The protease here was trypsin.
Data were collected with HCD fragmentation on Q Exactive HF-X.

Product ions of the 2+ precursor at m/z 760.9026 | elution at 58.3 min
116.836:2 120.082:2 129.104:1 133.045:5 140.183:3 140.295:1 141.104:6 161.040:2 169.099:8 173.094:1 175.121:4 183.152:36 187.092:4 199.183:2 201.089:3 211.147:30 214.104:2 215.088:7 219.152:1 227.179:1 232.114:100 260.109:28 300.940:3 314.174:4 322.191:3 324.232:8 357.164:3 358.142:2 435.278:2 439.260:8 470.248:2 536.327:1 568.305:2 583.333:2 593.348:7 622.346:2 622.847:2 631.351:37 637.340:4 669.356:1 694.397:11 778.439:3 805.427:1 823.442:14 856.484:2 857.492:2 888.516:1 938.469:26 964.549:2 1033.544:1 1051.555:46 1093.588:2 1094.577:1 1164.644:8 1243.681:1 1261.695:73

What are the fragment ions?
immonium F: 120.082
a1: 133.045
y1: 175.121
PI-CO internal: 183.152
IL-CO internal: 199.183
PI internal: 211.147
IL internal: 227.179
a2: 232.114
b2: 260.109
y2: 322.191
PIL internal: 324.232
b3: 357.164
y3: 435.278
PILD internal: 439.260
b4: 470.248
y4: 536.327
PILDE internal: 568.305
b5: 583.333
y5: 593.348
y11-H2O++: 622.346
y11-H2O++ M+1: 622.847
y11++: 631.351
PILDET internal: 669.356
y6: 694.397
y7-H2O: 805.427
y7: 823.442
y8: 938.469
y9-H2O: 1033.544
y9: 1051.555
y10: 1164.644
y11-H2O: 1243.681
y11: 1261.695

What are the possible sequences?
C(cam)VPILDETGTIFR (near certain, 99%)

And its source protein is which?
Cyclic di-AMP binding protein CbpA (cbpA, A0AAW9JZP9, Carnobacterium maltaromaticum), residues 36 to 48.